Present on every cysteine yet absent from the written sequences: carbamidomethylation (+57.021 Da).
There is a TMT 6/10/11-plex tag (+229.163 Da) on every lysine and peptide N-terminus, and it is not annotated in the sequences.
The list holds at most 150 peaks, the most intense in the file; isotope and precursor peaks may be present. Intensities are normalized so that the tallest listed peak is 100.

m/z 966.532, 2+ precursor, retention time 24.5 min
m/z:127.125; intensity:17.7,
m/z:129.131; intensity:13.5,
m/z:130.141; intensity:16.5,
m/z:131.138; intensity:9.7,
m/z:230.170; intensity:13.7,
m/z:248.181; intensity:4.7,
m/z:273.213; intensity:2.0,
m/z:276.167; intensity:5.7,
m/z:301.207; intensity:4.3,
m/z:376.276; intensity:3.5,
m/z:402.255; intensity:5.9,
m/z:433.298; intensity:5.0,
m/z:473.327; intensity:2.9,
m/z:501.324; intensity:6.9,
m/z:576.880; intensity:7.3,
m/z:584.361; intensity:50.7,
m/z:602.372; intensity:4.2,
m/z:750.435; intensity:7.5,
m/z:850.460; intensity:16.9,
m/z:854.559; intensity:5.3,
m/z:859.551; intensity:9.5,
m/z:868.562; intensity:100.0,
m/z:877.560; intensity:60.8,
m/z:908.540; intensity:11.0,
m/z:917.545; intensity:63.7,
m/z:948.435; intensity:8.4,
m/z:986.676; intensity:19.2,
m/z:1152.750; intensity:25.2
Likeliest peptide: ATVT[Phospho]PS[Phospho]PVKGK (prob. 0.99)
Mods: phosphorylation on T4 and phosphorylation on S6; Molecular formula: C72[13C]12H147N16[15N]3O27P2; Theoretical neutral mass: 1931.0503 Da; Matched intensity: 53%; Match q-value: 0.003; Protein's organism: Homo sapiens; Measured neutral mass: 1931.049 Da; Residues the ladder does not order: T4-S6, P7-K9
Peaks accounted for:
376.276 y1 +K
433.298 y2 +G
986.676 y5 +PVK
301.207 b1 +A
402.255 b2 +T
501.324 b3 +V
1152.750 y7-H3PO4
576.880 y7-H3PO4++
584.361 b4-H3PO4
273.213 a1
473.327 a3
917.545 prec-H3PO4++
230.170 whole tag
127.125 reporter
129.131 reporter
130.141 reporter
131.138 reporter

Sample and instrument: The sample was prepared from Homo sapiens. The study compares two structurally related multi-kinase inhibitors, foretinib and cabozantinib, in lung cancer cells to explain their different anticancer activity. This dataset holds IMAC phosphoproteomics of H1155 cells treated with either drug or DMSO in duplicate, with all six samples combined in one TMT 6-plex pool and split into fractions. The sample: strain: NCI-H1155; material: cells; health: lung cancer cell line; dose: 1 µM; time: 3 h; extract: IMAC phosphopeptide enrichment; tmt channels: DMSO vehicle, foretinib, cabozantinib (duplicates each). For digestion, trypsin was used. The data come from Q Exactive.